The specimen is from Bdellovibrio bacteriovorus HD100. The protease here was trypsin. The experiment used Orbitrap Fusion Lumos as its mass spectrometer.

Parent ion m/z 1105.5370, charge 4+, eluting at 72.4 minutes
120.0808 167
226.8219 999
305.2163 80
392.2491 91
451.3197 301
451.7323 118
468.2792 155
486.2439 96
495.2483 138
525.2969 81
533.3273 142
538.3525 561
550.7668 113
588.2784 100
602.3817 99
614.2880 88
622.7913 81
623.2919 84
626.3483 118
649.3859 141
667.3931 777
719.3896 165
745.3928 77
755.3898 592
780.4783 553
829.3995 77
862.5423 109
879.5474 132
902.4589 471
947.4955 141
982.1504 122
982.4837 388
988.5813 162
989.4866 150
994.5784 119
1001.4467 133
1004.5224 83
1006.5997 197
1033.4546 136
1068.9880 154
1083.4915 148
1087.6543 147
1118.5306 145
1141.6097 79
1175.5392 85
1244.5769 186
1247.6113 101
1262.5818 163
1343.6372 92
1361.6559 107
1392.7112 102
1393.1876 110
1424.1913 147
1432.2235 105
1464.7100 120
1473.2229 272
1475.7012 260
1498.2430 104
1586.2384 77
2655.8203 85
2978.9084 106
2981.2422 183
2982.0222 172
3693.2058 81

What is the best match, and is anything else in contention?
(tmtpro)-YGTEFSEGSVNPPASVK(tmtpro)DDEGNEMEM(ox)DVIESK(tmtpro) (95%)

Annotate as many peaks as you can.
imm. F 120.0808
tag ion 305.2163
y1 451.3197
b1 468.2792
b2 525.2969
y2 538.3525
b3 626.3483
y3-H2O 649.3859
y3 667.3931
b4 755.3898
y4 780.4783
y5 879.5474
b5 902.4589
y21^3 982.1504
y21^3 iso1 982.4837
b6 989.4866
y6 994.5784
b7 1118.5306
y7 1141.6097
b9-H2O 1244.5769
b9 1262.5818
b10-H2O 1343.6372
b10 1361.6559
y20^2 1424.1913
b11 1475.7012

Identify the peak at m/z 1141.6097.
mz=1141.6097; ion=y7; description=the last 7 residues (MDVIESK), charge 1+

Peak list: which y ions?
y1, y2, y3, y4, y5, y6, y7, y20 and y21.